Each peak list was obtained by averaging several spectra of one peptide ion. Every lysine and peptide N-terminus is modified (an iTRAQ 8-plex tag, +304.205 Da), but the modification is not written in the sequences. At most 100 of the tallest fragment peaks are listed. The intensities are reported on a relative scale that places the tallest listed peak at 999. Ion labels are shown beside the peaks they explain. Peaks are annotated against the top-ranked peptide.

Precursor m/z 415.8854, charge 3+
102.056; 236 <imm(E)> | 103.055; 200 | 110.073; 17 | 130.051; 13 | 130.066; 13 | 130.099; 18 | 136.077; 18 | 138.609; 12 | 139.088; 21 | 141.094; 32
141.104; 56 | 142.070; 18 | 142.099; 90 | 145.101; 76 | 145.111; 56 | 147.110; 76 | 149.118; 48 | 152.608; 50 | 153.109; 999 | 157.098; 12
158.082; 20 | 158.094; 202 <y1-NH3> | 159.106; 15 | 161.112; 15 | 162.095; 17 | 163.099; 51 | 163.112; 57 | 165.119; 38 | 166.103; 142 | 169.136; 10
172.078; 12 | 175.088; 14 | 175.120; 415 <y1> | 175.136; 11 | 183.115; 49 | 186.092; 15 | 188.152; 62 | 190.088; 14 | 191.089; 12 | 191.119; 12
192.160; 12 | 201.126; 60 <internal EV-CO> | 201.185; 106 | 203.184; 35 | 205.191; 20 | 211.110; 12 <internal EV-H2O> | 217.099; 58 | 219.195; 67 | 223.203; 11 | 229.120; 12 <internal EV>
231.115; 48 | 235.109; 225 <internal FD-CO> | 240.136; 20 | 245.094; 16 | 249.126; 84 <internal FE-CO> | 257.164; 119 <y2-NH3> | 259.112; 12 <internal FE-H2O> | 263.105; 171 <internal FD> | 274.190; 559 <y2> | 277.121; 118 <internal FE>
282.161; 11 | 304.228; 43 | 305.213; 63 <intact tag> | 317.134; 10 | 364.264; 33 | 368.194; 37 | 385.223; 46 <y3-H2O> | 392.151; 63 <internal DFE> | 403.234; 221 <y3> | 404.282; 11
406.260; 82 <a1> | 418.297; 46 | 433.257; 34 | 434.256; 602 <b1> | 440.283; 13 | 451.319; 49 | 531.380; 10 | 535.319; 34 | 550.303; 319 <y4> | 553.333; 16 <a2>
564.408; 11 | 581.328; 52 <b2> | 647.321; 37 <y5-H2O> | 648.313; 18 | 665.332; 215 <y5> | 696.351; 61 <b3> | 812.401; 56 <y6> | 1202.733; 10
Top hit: EFDFEVR - 99%
Mods: only the fixed ones | Theoretical neutral mass: 1244.6344 Da | Matched intensity: 56% | From protein: Serine--tRNA ligase (serS, P0A8L1) | Species: Escherichia coli

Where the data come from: This sample is of Escherichia coli origin. Fragmentation was done with HCD.